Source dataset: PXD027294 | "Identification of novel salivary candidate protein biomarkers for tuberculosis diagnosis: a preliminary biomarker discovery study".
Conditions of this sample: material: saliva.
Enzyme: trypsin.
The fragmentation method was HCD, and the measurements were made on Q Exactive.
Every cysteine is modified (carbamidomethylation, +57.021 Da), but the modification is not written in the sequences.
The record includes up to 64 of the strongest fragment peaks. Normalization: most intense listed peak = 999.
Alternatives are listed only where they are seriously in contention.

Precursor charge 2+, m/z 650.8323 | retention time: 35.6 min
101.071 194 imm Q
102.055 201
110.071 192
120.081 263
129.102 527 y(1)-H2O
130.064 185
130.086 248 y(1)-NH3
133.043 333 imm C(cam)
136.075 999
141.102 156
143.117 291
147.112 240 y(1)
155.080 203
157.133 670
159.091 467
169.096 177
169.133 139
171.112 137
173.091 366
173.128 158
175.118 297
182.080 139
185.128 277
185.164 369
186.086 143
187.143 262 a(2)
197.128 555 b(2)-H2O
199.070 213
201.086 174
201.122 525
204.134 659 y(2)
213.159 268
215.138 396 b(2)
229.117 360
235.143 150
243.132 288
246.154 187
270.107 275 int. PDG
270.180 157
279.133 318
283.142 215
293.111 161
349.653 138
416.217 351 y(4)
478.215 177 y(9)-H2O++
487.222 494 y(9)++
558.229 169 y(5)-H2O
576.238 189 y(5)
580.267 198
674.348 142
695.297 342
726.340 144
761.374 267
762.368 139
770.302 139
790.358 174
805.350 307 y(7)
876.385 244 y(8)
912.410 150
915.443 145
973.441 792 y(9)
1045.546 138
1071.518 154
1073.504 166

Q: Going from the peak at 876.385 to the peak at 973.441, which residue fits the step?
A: The gap comes to 97.056. The residue that fits is proline (P), residue mass 97.053.

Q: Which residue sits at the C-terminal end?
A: It is lysine (K).

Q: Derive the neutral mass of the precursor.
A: The m/z less the proton mass (1.00728), all multiplied by 2, is 1299.650 Da.

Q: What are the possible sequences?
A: LTLPATQCPDGK
Confidence in the match: 0.99

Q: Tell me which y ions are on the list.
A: y1, y2, y4, y5, y7, y8 and y9.

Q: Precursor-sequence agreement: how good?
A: Error +0.6 ppm vs. calculated m/z 650.8319.

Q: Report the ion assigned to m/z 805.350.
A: The peak at m/z 805.350 belongs to y(7), i.e. the last 7 residues (TQCPDGK), charge 1+.

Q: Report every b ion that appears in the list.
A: b2.